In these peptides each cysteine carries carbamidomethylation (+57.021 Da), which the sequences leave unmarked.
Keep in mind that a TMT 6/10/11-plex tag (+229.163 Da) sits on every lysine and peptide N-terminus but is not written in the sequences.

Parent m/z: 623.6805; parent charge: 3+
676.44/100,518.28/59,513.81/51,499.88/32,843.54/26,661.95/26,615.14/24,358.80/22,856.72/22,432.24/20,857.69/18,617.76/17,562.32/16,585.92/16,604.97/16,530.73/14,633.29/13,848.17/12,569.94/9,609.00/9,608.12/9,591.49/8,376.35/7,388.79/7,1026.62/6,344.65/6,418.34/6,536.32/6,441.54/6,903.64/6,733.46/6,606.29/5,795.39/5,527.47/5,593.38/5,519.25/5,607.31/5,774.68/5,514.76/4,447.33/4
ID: KEFYPLN[Deamidated]GGTQR [confident]
Chemical formula: C79[13C]8H135N19[15N]2O24; Backbone bonds with an ion: 8 of 11; Source protein: C2 domain-containing protein (PAPYR_5047, A0ABQ8UQL4); Taxon: Paratrimastix pyriformis; Precursor neutral mass: 1868.020 Da
Peak identities:
676.44 b_7^2+
518.28 y_5
513.81 b_4^2+
843.54 y_8
358.80 b_2^2+
432.24 b_3^2+
617.76 prec-H2O^3+
562.32 b_5^2+
633.29 y_6
848.17 b_11^2+
1026.62 b_4
733.46 b_9^2+
519.25 y_5 13C

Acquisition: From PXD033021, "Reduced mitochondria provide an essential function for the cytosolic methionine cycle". Species: Paratrimastix pyriformis. Conditions of this sample: material: cells; tmt channels: differential centrifugation subcellular fractions (LOPIT). Digestion protease: trypsin. MS instrument: Orbitrap Fusion | fragmentation: CID. Fragments were measured at unit resolution, so match them within 0.5 m/z.